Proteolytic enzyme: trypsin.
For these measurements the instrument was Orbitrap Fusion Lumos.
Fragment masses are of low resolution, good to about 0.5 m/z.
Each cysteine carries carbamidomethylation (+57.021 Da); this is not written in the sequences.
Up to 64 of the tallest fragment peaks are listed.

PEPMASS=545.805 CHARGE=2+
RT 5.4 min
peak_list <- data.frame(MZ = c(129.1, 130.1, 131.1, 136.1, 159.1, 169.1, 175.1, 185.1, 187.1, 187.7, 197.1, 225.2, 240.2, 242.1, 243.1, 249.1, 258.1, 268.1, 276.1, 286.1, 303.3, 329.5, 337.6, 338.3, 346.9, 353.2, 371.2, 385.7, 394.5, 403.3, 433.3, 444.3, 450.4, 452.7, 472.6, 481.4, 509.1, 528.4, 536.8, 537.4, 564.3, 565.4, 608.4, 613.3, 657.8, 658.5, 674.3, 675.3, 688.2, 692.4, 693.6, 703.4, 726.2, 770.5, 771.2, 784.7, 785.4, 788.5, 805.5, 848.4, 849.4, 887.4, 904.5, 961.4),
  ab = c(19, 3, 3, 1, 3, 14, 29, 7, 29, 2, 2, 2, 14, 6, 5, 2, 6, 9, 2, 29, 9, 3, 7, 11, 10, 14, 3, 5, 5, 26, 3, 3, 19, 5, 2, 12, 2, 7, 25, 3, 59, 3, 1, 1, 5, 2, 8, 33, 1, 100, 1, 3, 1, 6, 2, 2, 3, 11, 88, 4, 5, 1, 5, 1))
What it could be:
1) EGVIQNFKR (99%)
Modifications: none
Calculated mass: 1089.5931 Da
Share of listed intensity explained: 75%
Backbone bonds with an ion: 8 of 8
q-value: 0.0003
Measured neutral mass: 1089.595 Da
Stretches of unproven order: none
Ions assigned: 692.4 -> y5; 805.5 -> y6; 564.3 -> y4; 675.3 -> y5-NH3; 187.1 -> b2; 175.1 -> y1; 286.1 -> b3; 403.3 -> y6^2; 536.8 -> precursor-H2O^2; 450.4 -> y3; 169.1 -> b2-H2O; 481.4 -> y8^2; 788.5 -> b7 or y6-NH3; 346.9 -> y5^2; 268.1 -> b3-H2O; 303.3 -> y2; 258.1 -> a3; 770.5 -> b7-H2O; 904.5 -> y7; 159.1 -> a2; 371.2 -> a4; 433.3 -> y3-NH3; 565.4 -> y4 M+1